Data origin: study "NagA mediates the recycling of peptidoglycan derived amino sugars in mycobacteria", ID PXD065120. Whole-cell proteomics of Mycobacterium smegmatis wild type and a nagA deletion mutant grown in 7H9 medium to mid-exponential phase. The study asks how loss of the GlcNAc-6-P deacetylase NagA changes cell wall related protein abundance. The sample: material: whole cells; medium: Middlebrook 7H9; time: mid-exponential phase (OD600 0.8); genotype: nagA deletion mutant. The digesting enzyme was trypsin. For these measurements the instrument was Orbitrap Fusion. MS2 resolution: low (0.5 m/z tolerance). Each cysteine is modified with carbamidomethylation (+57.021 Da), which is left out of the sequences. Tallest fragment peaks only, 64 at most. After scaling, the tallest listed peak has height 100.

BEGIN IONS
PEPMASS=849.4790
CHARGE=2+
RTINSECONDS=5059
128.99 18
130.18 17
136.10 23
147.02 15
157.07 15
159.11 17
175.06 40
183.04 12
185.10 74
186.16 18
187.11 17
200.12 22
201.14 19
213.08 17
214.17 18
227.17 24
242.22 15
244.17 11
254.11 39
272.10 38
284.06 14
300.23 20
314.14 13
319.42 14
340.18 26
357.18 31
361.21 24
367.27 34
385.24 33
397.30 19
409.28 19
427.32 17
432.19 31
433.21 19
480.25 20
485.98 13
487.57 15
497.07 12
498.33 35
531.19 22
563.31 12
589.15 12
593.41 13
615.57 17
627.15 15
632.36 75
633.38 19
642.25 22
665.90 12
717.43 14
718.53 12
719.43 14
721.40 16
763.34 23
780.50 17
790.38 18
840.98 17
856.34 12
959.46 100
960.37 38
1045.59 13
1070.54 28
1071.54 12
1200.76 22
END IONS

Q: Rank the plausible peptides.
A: IASLLLQPVMPESTAK [0.99]

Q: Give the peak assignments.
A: y1-18 128.99, y1 147.02, a2 157.07, b2 185.10, y2-18 200.12, a3 244.17, b3-18 254.11, b3 272.10, b4-18 367.27, b4 385.24, y8^2 432.19, b5-18 or y9^2 480.25, b5 498.33, b6-18 593.41, y6 632.36, y6 13C 633.38, b7-18 721.40, y7 763.34, y9 959.46, y9 13C 960.37, y10-17 1070.54, y10-17 13C 1071.54, y11 1200.76

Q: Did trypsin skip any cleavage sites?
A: No.

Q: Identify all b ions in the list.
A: b2, b3, b4 and b5.

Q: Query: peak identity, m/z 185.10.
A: m/z 185.10 corresponds to b2, i.e. the first 2 residues (IA), charge 1+.

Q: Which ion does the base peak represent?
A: m/z 959.46 = y9; the last 9 residues (PVMPESTAK), charge 1+.